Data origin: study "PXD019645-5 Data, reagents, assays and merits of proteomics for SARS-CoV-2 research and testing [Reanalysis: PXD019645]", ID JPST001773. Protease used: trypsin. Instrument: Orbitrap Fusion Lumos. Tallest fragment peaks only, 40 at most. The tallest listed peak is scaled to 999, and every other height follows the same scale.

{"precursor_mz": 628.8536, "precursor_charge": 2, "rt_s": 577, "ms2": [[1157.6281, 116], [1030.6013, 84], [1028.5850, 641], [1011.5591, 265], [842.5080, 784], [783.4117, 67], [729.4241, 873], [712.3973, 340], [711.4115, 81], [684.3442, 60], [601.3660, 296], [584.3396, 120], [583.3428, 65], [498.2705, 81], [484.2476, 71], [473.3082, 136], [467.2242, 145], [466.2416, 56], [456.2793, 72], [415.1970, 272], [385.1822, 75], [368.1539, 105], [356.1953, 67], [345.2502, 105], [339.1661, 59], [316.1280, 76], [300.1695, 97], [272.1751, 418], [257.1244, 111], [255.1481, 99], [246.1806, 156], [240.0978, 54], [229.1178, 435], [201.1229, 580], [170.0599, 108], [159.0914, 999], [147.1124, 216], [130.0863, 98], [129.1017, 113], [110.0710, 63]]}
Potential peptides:
  VEWIQQQVVK: almost certain
Mods: none | Error: +0.1 ppm | Matched intensity: 87% | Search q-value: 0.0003 | Measured neutral mass: 1255.693 Da | Order not fixed by the main ion series: none
Peak identities:
| m/z | ion |
|---|---|
| 129.10 | y(1)-H2O+ |
| 130.09 | y(1)-NH3+ |
| 147.11 | y(1)+ |
| 159.09 | imm W |
| 201.12 | a(2)+ |
| 229.12 | b(2)+ |
| 246.18 | y(2)+ |
| 257.12 | int(QQ) |
| 272.18 | int(WI-CO) |
| 300.17 | int(WI) |
| 316.13 | int(EW) |
| 345.25 | y(3)+ |
| 356.20 | int(QQV) |
| 385.18 | int(QQQ) |
| 415.20 | b(3)+ |
| 456.28 | y(4)-NH3+ |
| 473.31 | y(4)+ |
| 484.25 | int(QQQV) |
| 584.34 | y(5)-NH3+ |
| 601.37 | y(5)+ |
| 712.40 | y(6)-NH3+ |
| 729.42 | y(6)+ |
| 842.51 | y(7)+ |
| 1011.56 | y(8)-NH3+ |
| 1028.59 | y(8)+ |
| 1157.63 | y(9)+ |